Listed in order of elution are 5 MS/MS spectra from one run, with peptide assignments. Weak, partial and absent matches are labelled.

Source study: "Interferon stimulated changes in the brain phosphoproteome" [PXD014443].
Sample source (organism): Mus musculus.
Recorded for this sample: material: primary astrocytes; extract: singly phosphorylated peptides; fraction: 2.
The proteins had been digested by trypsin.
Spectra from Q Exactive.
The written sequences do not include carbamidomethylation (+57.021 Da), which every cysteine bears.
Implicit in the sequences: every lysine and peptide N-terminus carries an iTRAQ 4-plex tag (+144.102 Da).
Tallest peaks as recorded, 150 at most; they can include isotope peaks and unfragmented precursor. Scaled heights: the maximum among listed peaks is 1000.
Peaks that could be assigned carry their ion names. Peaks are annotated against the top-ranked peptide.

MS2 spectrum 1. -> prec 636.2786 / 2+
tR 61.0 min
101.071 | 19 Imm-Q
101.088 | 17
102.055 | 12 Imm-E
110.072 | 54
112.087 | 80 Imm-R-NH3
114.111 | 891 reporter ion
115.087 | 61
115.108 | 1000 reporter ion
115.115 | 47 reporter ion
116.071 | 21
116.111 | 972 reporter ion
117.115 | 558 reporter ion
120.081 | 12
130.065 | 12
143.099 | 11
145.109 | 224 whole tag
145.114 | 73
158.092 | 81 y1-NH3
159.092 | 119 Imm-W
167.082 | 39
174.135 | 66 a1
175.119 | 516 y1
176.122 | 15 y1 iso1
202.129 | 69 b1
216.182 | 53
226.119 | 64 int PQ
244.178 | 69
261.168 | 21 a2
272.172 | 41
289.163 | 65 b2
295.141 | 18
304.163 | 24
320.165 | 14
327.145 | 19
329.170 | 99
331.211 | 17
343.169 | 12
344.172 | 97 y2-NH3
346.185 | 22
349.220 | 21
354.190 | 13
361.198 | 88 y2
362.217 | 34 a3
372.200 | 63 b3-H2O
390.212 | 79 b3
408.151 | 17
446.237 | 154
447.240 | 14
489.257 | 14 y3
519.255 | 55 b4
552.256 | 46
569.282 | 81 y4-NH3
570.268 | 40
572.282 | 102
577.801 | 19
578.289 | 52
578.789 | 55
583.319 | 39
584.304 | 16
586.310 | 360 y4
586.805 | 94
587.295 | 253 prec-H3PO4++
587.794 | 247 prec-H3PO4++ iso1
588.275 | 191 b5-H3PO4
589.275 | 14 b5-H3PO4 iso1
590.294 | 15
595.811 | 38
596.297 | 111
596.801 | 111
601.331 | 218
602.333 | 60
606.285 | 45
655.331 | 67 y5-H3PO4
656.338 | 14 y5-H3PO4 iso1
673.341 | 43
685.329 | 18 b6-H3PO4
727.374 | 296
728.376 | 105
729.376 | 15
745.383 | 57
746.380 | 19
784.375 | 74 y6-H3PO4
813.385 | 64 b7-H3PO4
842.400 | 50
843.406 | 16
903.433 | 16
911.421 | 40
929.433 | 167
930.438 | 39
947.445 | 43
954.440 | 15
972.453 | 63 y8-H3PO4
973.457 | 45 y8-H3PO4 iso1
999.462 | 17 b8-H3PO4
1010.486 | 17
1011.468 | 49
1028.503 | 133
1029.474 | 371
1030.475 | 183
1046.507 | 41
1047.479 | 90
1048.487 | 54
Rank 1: GSTES(ph)PQWR
Estimated probability: 99%
Formula: C48[13C]3H79N15[15N]O20P
Precursor mass error: -3.0 ppm
Matched intensity: 64%
From protein: AF4/FMR2 family member 1 (Aff1, O88573)
Residues the ladder does not order: none

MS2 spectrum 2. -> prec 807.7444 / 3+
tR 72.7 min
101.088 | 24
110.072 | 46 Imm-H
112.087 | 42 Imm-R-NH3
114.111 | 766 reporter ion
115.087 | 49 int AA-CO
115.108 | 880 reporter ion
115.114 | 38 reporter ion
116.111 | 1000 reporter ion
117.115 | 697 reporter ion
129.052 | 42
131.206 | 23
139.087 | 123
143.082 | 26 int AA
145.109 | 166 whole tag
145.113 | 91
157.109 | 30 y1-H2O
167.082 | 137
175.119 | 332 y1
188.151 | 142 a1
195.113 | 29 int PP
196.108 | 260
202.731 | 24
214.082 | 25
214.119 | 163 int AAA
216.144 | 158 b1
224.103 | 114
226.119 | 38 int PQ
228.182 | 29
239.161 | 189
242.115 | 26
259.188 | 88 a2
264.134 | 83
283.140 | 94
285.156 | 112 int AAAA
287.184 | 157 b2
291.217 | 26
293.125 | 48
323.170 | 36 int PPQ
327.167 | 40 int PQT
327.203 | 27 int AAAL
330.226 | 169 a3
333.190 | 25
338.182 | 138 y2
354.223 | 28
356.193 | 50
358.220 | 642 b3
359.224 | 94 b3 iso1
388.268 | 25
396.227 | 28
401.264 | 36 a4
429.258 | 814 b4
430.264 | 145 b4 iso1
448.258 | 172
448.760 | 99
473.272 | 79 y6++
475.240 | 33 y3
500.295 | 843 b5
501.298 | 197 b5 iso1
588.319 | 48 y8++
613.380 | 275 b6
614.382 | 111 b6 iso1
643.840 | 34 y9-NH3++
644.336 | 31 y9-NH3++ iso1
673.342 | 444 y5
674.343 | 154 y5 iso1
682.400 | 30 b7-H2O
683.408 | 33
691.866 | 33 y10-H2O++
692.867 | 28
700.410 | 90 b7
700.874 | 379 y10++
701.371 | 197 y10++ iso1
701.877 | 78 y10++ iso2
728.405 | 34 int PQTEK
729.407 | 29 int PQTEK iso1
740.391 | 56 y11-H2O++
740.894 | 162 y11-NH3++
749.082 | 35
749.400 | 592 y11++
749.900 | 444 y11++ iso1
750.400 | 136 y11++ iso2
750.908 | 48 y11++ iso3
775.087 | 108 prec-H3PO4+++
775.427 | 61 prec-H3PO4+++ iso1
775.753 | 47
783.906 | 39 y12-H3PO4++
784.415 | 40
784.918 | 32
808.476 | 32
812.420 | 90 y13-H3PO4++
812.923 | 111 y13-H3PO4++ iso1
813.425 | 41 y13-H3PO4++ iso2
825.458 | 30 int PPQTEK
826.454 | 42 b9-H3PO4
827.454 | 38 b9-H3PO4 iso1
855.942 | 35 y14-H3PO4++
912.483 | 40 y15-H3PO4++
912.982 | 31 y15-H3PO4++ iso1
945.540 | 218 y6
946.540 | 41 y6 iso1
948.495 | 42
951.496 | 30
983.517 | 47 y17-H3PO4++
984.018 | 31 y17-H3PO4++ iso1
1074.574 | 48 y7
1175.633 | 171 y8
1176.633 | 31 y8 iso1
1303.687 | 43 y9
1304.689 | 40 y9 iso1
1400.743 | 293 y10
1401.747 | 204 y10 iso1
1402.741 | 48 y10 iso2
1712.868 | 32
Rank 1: AAAAALSGS(ph)PPQTEKPTHYR
Estimated probability: 99%
Formula: C97[13C]6H166N29[15N]2O34P
Precursor mass error: +0.9 ppm
Matched intensity: 86%
From protein: Putative E3 ubiquitin-protein ligase UNKL (Unkl, Q5FWH2)
Residues the ladder does not order: G8-S9, P16-T17

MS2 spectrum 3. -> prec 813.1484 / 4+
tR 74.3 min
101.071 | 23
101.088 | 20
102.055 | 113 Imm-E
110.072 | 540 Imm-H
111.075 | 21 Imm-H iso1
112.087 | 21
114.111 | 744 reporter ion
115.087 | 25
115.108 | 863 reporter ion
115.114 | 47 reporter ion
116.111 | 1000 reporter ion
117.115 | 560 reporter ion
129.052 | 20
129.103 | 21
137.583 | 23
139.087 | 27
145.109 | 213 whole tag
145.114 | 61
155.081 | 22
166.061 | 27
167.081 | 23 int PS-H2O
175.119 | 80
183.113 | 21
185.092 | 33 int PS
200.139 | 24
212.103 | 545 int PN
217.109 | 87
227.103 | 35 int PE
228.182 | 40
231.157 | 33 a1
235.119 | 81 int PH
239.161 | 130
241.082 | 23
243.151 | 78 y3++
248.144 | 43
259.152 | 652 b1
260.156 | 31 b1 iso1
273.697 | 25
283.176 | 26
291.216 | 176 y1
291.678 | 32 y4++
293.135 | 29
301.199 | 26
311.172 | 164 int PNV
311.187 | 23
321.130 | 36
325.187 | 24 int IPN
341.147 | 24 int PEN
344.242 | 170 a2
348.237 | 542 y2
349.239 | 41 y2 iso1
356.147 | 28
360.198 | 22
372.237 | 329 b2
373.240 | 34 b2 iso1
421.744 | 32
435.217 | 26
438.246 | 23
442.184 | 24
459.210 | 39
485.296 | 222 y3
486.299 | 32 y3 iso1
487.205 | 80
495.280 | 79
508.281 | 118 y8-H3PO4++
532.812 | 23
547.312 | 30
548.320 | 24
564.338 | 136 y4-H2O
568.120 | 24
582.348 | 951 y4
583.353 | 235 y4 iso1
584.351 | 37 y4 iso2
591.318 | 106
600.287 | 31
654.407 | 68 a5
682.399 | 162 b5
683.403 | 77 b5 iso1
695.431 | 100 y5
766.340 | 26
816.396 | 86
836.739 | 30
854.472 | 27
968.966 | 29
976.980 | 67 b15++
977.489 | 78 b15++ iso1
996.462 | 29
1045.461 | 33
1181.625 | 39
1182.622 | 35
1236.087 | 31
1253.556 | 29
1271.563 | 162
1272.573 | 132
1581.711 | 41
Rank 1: NIPNVPENDANKNEDPSS(ph)NHLPHGK
Estimated probability: 80%
Close rivals: NIPNVPENDANKNEDPS(ph)SNHLPHGK 10%
The site of the modification is ambiguous.
From protein: Protein GOLM2 (Golm2, Q6P2L7)

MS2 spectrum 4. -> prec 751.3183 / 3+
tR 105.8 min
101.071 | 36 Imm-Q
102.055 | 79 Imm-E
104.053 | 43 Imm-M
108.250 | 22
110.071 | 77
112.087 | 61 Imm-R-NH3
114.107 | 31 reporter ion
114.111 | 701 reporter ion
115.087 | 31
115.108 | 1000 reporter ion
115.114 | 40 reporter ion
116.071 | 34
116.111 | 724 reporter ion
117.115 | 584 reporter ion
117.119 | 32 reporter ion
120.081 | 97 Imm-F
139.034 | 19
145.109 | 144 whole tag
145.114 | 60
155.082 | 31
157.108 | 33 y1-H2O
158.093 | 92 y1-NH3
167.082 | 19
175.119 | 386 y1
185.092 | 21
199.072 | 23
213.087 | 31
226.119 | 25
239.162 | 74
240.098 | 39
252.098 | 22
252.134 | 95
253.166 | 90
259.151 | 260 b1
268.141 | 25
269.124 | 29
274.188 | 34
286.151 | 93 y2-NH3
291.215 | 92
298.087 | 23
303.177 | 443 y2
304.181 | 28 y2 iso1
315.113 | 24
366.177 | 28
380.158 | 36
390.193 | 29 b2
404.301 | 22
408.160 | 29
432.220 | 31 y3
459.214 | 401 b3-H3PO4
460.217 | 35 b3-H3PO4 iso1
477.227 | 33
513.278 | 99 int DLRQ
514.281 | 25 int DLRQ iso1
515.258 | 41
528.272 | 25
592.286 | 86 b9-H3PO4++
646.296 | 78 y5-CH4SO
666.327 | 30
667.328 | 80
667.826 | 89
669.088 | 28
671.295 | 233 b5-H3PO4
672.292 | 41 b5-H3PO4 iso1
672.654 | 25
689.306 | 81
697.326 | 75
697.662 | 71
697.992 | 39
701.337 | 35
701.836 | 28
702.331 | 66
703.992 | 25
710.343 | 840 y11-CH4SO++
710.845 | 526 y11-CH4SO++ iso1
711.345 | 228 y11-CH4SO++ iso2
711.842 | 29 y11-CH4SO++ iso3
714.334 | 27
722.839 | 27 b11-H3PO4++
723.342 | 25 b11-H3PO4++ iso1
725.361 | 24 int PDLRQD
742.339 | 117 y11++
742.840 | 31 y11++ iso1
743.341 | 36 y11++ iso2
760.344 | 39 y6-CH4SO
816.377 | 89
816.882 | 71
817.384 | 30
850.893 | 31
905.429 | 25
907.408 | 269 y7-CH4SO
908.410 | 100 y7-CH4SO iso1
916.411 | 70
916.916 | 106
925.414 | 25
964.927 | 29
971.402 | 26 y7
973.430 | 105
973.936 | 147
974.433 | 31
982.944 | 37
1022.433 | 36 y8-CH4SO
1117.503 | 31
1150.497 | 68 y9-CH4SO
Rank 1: NMS(ph)PDLRQDFNM(ox)MEQR
Estimated probability: 80%
Close rivals: NMS(ph)PDLRQDFNMM(ox)EQR 15%
The site of the modification is ambiguous.
From protein: Gamma-adducin (Add3, Q9QYB5)

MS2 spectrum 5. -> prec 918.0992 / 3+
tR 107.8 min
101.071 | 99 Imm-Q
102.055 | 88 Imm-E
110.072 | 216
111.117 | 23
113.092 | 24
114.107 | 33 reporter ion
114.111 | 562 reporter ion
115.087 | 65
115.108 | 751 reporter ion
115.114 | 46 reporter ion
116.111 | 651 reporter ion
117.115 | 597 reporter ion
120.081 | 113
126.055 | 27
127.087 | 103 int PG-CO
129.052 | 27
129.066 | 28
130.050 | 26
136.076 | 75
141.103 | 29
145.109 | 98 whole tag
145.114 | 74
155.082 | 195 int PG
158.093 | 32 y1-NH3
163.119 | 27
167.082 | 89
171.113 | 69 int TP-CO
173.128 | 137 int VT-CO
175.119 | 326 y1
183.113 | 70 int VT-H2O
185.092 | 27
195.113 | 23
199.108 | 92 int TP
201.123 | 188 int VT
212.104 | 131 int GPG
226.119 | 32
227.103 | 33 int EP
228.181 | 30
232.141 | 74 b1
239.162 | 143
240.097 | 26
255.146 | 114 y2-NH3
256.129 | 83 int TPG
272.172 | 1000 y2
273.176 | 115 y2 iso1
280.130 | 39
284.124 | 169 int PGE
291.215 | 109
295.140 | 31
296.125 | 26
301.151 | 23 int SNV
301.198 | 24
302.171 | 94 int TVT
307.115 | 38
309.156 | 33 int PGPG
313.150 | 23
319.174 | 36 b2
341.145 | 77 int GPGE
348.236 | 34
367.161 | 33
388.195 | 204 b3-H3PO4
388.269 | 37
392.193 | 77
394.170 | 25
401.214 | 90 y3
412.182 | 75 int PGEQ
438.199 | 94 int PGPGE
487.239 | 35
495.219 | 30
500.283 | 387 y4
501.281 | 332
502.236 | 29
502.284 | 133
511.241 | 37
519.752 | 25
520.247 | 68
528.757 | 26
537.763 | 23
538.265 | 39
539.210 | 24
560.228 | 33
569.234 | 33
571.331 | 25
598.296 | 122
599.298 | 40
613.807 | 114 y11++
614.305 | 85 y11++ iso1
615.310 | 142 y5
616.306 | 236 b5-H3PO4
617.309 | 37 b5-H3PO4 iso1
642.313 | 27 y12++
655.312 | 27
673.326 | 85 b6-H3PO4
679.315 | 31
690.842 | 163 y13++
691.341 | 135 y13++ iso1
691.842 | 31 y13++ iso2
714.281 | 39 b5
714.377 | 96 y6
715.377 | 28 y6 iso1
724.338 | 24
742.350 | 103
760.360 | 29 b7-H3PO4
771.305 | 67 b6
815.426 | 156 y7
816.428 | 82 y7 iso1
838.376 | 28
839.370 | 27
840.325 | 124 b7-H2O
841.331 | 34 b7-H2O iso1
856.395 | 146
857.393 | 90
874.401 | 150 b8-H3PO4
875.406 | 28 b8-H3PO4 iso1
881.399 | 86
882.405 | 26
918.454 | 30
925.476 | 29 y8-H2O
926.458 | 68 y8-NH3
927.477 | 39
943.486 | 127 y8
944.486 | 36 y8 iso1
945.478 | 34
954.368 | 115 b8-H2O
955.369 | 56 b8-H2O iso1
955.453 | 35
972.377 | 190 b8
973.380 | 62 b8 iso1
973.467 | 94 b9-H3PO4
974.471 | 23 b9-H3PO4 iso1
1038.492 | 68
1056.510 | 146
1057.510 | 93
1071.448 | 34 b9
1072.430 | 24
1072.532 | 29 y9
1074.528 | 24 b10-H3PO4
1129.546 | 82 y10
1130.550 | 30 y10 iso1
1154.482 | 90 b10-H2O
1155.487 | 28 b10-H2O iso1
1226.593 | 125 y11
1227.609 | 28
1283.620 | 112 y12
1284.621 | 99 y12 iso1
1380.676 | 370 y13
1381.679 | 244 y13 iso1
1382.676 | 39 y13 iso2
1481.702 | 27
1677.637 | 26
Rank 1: SSS(ph)IDGSNVTVTPGPGEQTVDVEPR
Estimated probability: 95%
Formula: C108[13C]3H183N31[15N]O47P
Precursor mass error: +1.3 ppm
Matched intensity: 74%
From protein: Transcriptional-regulating factor 1 (Trerf1, Q8BXJ2)
Residues the ladder does not order: S3-D5, S7-N8, T10-T12